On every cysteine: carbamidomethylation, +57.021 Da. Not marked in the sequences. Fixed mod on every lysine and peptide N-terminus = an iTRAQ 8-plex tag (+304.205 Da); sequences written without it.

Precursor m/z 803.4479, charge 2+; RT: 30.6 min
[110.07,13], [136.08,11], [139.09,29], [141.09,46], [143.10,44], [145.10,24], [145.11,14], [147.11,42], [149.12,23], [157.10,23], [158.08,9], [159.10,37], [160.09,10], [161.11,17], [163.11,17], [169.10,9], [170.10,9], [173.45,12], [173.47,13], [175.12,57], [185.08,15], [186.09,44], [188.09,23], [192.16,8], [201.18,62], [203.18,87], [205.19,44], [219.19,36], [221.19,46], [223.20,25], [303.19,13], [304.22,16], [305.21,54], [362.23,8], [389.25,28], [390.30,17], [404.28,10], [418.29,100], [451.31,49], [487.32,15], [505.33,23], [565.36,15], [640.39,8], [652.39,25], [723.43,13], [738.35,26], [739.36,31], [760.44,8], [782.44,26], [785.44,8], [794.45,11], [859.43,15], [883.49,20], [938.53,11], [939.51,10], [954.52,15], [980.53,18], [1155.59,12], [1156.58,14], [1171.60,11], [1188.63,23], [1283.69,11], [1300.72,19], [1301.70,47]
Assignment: LSYNTASNK [almost certain, 99%]
Modified residues: only the fixed ones; Elemental formula: C56[13C]14H116N18[15N]2O22; Calculated mass: 1604.8983 Da; Error: -10.6 ppm; Matched intensity: 27%; Measured neutral mass: 1604.881 Da; Residues the ladder does not order: none
What each peak is: [(136.08, "imm(Y)"), (390.30, "a1"), (418.29, "b1"), (451.31, "y1"), (487.32, "b2-H2O"), (505.33, "b2"), (565.36, "y2"), (640.39, "a3"), (652.39, "y3"), (723.43, "y4"), (782.44, "b4"), (794.45, "prec-H2O^2"), (883.49, "b5"), (938.53, "y6"), (954.52, "b6"), (1155.59, "b8"), (1156.58, "b8 isotope"), (1171.60, "y8-NH3"), (1188.63, "y8")]

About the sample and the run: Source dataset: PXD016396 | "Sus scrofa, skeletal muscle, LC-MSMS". The sample derives from Sus scrofa domesticus. The sample: run type: fraction series; strain: Duroc x Landrace x Large White crossbred; material: longissimus dorsi skeletal muscle; multiplexed diets: control (1.31% lysine), lysine deficiency (0.83% lysine), lysine rescue, pooled reference; fraction: 14. Digestion: trypsin. Setup: Orbitrap Fusion, HCD.